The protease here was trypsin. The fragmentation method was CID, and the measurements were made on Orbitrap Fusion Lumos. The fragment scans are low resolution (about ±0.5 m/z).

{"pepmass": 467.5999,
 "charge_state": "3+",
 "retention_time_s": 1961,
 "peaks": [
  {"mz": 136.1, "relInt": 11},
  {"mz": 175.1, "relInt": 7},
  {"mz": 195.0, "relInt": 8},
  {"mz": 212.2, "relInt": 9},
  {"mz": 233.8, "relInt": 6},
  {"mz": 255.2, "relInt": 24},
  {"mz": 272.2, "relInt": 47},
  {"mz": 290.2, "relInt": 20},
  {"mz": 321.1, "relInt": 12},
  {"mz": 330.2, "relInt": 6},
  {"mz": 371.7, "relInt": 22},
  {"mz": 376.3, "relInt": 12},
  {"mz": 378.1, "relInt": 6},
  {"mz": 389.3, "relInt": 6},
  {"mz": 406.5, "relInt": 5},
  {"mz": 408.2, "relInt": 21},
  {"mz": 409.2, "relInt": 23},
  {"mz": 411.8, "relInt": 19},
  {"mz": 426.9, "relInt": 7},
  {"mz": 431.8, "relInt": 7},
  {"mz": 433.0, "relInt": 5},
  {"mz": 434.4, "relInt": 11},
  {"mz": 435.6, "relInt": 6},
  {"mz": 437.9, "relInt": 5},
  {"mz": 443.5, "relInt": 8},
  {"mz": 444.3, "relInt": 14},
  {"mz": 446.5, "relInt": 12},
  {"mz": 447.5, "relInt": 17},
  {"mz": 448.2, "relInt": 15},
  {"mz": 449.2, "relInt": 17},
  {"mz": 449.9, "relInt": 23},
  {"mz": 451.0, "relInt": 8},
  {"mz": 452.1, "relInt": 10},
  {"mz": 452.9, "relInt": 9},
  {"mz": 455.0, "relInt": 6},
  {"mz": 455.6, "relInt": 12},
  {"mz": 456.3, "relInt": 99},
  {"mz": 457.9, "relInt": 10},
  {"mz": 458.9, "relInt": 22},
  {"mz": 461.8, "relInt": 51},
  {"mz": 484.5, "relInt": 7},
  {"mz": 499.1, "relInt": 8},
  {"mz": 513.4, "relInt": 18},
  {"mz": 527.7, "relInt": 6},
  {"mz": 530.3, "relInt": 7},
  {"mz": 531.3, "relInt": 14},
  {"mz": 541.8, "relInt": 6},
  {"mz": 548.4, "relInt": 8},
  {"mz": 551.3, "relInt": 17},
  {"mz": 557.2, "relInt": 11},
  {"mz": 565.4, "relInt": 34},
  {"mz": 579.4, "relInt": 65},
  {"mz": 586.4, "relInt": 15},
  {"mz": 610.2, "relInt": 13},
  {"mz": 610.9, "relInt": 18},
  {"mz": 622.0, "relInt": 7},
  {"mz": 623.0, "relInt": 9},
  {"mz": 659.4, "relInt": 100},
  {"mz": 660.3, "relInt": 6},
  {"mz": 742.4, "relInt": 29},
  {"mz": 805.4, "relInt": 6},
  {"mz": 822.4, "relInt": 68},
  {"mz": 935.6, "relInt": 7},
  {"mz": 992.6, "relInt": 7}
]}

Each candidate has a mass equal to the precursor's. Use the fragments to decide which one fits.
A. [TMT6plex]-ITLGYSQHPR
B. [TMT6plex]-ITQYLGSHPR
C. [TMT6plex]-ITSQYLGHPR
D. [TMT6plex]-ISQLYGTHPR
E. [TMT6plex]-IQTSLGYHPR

[TMT6plex]-ITSQYLGHPR, labeled C. The number of matched b and y ions is 8 for A, 7 for B, 17 for C, 7 for D and 9 for E.

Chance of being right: 0.99
Identified fragments:
* 136.1 = imm. Y
* 175.1 = y1
* 233.8 = y4^2
* 255.2 = y2-NH3
* 272.2 = y2
* 290.2 = y5^2
* 371.7 = y6^2
* 409.2 = y3
* 411.8 = b5^2
* 444.3 = b2
* 448.2 = y4-H2O
* 449.2 = y4-NH3
* 461.8 = precursor-H2O^3
* 513.4 = b3-H2O
* 531.3 = b3
* 565.4 = b8^2
* 579.4 = y5
* 659.4 = b4
* 660.3 = b4+i
* 742.4 = y6
* 805.4 = b5-NH3
* 822.4 = b5
* 935.6 = b6
* 992.6 = b7